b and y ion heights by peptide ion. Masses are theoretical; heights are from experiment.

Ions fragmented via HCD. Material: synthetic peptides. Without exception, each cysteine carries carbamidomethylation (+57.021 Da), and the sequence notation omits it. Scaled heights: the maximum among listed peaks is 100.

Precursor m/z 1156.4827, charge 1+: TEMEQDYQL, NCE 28
{231.098, 60} b2+;
{260.160, 21} y2+;
{362.138, 41} b3+;
{491.181, 52} b4+;
{619.239, 58} b5+;
{734.266, 100} b6+;
{897.329, 36} b7+;
{1025.388, 20} b8+

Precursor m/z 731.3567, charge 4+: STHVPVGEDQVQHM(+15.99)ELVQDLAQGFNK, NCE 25
{147.113, 5} y1+;
{261.156, 9} y2+;
{297.156, 4} y5++;
{326.146, 9} b3+;
{332.674, 3} y6++;
{389.216, 5} y7++;
{404.203, 1} b8++;
{408.224, 4} y3+;
{425.214, 30} b4+;
{446.730, 2} y8++;
{461.717, 3} b9++;
{465.246, 30} y4+;
{510.759, 18} y9++;
{521.240, 2} b14+++;
{525.746, 7} b10++;
{560.293, 7} y10++;
{564.255, 26} b15+++;
{575.280, 8} b11++;
{593.304, 32} y5+;
{601.949, 9} b16+++;
{621.336, 4} b6+;
{634.972, 6} b17+++;
{639.310, 4} b12++;
{664.341, 72} y6+;
{677.658, 2} b18+++;
{716.000, 15} b19+++;
{753.695, 2} b20+++;
{777.425, 18} y7+;
{781.357, 4} b14++;
{807.400, 2} b8+;
{833.404, 4} y22+++;
{839.068, 6} b23+++;
{845.878, 71} b15++;
{892.452, 52} y8+;
{902.420, 100} b16++;
{922.427, 2} b9+;
{936.967, 2} y16++;
{951.954, 71} b17++;
{1015.984, 10} b18++;
{1020.511, 30} y9+;
{1050.485, 3} b10+;
{1073.497, 45} b19++;
{1119.579, 7} y10+;
{1130.039, 5} b20++;
{1149.553, 1} b11+;
{1165.558, 5} b21++;
{1258.098, 2} b23++

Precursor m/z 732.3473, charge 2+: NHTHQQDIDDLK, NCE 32
{147.113, 70} y1+;
{252.109, 100} b2+;
{260.197, 79} y2+;
{353.157, 22} b3+;
{375.224, 18} y3+;
{431.184, 15} b7++;
{545.239, 9} b9++;
{602.753, 48} b10++;
{603.335, 19} y5+;
{606.796, 11} y10++;
{618.274, 11} b5+;
{675.326, 12} y11++;
{718.362, 13} y6+;
{746.333, 7} b6+;
{846.420, 9} y7+;
{861.360, 16} b7+;
{974.479, 22} y8+;
{1089.471, 14} b9+;
{1111.538, 37} y9+;
{1204.498, 34} b10+;
{1212.585, 37} y10+

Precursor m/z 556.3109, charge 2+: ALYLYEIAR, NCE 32
{175.119, 9} y1+;
{185.128, 31} b2+;
{246.156, 5} y2+;
{326.177, 2} y5++;
{348.192, 28} b3+;
{359.240, 13} y3+;
{461.276, 2} b4+;
{488.283, 24} y4+;
{651.346, 100} y5+;
{764.430, 55} y6+;
{927.493, 58} y7+

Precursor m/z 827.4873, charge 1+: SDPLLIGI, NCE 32
{300.119, 34} b3+;
{302.207, 3} y3+;
{413.203, 69} b4+;
{526.287, 100} b5+;
{625.428, 8} y6+;
{639.371, 19} b6+;
{696.393, 9} b7+